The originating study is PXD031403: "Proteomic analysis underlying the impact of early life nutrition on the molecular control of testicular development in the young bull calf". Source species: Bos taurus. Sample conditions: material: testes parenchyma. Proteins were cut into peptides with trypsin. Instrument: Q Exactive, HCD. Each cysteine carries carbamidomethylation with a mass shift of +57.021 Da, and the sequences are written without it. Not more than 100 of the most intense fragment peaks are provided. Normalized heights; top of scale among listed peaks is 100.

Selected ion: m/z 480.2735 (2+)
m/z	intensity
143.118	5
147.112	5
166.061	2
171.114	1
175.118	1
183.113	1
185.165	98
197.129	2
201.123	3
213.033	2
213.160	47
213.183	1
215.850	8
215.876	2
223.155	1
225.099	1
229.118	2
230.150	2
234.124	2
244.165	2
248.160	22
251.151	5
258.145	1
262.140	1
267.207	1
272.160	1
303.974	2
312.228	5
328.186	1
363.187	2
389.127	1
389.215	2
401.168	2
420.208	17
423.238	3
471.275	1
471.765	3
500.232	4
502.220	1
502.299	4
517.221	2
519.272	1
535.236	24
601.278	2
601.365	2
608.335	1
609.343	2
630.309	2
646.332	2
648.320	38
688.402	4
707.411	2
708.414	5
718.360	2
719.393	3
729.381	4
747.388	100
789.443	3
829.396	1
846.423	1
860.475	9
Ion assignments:
147.112	y1 +K
248.160	y2 +T
363.187	y3 +D
420.208	y4 +G
535.236	y5 +D
648.320	y6 +L
747.388	y7 +V
860.475	y8 +I
213.160	b2 +VI
312.228	b3 +V
230.150	y2-H2O
517.221	y5-H2O
630.309	y6-H2O
729.381	y7-H2O
185.165	a2
471.765	p-NH3++
201.123	int LD-CO
229.118	int LD
328.186	int VLD
401.168	int LDGD
Sequence: VIVLDGDTK
Match probability: 99%
Mods: none
Monoisotopic mass: 958.5335 Da
Error: -1.1 ppm
Bond coverage: 8 of 8
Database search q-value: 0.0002
Neutral mass: 958.532 Da
Stretches of unproven order: none
Apparently also in the isolation window: GLTSVINQK/2 at m/z 480.28, with b2 171.114, b3 272.160, y3 389.215, y4 502.299, y5 601.365, y6 688.402, y7 789.443